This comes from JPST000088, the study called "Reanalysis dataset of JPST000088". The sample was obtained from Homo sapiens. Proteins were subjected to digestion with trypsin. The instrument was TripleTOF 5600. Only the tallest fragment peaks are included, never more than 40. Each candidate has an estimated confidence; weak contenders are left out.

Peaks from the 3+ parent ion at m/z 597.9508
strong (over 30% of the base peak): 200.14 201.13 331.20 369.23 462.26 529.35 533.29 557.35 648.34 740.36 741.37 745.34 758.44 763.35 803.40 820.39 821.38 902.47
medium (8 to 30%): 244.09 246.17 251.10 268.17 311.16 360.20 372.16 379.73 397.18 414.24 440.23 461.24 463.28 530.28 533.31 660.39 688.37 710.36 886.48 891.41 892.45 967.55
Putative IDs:
1. AGNELLESSAGDDASSLR, 90%
Theoretical neutral mass: 1790.8282 Da
Precursor mass error: +1.3 ppm
Intensity explained: 27%
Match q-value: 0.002
From protein: Microtubule-actin cross-linking factor 1, isoforms 6/7 (MACF1, O94854)
Residues: 2413-2430
Protein's organism: Homo sapiens
Observed mass: 1790.831 Da
Order not shown by the fragments: A1-E4, L5-S9, S15-R18
Matched peaks:
244.09 internal-AGD
372.16 b4
462.26 y4
533.31 y5
648.34 y6
745.34 y7-18
763.35 y7
820.39 y8
891.41 y9